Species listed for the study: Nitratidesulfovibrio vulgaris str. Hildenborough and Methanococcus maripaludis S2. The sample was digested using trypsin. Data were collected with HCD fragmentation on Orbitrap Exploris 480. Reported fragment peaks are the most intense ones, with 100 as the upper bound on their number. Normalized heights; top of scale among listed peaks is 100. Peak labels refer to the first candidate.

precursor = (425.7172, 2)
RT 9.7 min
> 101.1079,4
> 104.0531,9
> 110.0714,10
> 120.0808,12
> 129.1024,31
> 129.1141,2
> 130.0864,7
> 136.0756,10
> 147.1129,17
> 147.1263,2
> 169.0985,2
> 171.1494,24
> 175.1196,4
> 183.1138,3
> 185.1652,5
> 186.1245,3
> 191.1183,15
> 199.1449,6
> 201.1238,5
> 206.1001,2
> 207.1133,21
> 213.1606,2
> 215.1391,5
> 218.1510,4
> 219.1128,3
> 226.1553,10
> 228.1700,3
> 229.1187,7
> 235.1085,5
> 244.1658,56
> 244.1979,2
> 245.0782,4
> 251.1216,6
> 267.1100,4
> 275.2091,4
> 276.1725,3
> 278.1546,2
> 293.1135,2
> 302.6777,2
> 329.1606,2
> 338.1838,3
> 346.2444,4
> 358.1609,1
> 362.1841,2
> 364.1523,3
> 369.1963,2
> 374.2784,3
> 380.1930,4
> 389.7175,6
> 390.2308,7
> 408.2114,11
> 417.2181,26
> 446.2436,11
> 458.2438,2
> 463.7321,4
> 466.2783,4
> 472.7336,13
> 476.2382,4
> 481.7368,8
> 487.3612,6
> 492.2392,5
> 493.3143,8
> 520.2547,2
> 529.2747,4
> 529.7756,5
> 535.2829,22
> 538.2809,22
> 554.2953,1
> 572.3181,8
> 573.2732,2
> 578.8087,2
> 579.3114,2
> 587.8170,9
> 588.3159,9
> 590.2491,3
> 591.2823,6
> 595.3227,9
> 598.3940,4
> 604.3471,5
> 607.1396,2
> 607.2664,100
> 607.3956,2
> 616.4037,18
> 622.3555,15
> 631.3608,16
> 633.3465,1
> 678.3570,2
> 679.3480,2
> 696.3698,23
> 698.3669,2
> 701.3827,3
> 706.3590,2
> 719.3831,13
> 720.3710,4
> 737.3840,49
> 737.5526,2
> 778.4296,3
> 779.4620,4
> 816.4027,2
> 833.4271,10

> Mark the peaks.
101.1079	imm. K
104.0531	imm. M
120.0808	imm. F
129.1024	y1-H2O
129.1141	imm. R
130.0864	y1-NH3
147.1129	y1
226.1553	y2-H2O
244.1658	y2
251.1216	a2
492.2392	b4
572.3181	y5
607.2664	b5
719.3831	y6

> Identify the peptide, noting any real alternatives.
MFGRDPK 90%
Likely interfering peptide: AYEIVKK (2+, m/z 425.76): b2 235.1085, y2 275.2091, b3 364.1523, y3 374.2784, y4 487.3612, y5 616.4037, y6 779.4620